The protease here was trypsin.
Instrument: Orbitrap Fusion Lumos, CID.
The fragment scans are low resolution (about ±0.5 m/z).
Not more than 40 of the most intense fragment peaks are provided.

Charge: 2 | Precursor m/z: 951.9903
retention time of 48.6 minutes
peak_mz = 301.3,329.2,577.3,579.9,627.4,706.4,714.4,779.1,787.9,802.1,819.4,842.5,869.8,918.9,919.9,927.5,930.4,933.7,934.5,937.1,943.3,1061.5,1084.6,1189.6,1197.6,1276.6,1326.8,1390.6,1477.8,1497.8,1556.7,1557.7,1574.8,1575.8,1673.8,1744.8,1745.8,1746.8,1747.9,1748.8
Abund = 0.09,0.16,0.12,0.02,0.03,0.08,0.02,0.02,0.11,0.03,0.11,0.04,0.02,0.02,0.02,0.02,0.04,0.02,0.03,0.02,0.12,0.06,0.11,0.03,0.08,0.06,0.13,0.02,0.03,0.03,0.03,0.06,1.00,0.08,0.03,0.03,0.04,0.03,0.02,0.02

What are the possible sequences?
#1 [TMT6plex]-VPSNSQLEIEGNSSGR [secure]

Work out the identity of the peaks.
301.3 [a_1] | 329.2 [b_1] | 577.3 [y_6] | 627.4 [b_4] | 706.4 [y_7] | 714.4 [b_5] | 779.1 [y_15-H2O^2+] | 787.9 [y_15^2+] | 819.4 [y_8] | 842.5 [b_6] | 927.5 [a_7] | 930.4 [y_9-H2O] | 943.3 [precursor-H2O^2+] | 1061.5 [y_10] | 1084.6 [b_8] | 1189.6 [y_11] | 1197.6 [b_9] | 1276.6 [y_12] | 1326.8 [b_10] | 1390.6 [y_13] | 1477.8 [y_14] | 1497.8 [b_12] | 1556.7 [y_15-H2O] | 1557.7 [y_15-NH3] | 1574.8 [y_15] | 1575.8 [y_15 isotope]

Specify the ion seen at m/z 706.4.
At m/z 706.4 the ion is y_7, which denotes the last 7 residues (EGNSSGR), charge 1+.

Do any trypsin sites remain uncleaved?
No.